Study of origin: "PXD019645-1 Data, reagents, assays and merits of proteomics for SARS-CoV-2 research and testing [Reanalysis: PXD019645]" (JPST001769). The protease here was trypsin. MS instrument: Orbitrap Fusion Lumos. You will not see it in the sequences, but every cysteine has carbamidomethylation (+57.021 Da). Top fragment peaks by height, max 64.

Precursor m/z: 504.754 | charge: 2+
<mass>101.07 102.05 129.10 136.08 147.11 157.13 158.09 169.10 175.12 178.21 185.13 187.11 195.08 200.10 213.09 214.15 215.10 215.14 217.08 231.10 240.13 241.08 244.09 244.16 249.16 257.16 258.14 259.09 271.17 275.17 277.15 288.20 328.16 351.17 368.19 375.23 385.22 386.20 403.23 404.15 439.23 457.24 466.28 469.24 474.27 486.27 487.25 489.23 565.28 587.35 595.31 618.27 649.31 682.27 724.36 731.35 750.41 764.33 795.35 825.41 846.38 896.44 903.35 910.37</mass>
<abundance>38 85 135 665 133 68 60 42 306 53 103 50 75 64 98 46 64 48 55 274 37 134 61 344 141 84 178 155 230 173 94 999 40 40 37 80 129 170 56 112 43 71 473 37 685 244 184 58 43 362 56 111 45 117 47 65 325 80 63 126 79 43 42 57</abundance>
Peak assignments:
101.07 → immonium Q
102.05 → a1
129.10 → y1-H2O
136.08 → immonium Y
147.11 → y1
231.10 → a2
241.08 → b2-H2O
257.16 → y2-H2O
258.14 → y2-NH3
259.09 → b2
275.17 → y2
328.16 → internal AQQ
385.22 → y3-H2O
386.20 → y3-NH3
403.23 → y3
404.15 → b3-H2O
457.24 → y4-NH3
474.27 → y4
587.35 → y5
750.41 → y6
Putative peptide: EEYLAQQK
Probability correct: 0.99
Elemental formula: C44H69N11O16
Calculated monoisotopic mass: 1007.4924 Da
Share of listed intensity explained: 43%
Bonds covered: 6 of 7
Measured neutral mass: 1007.493 Da
Order not fixed by the main ion series: none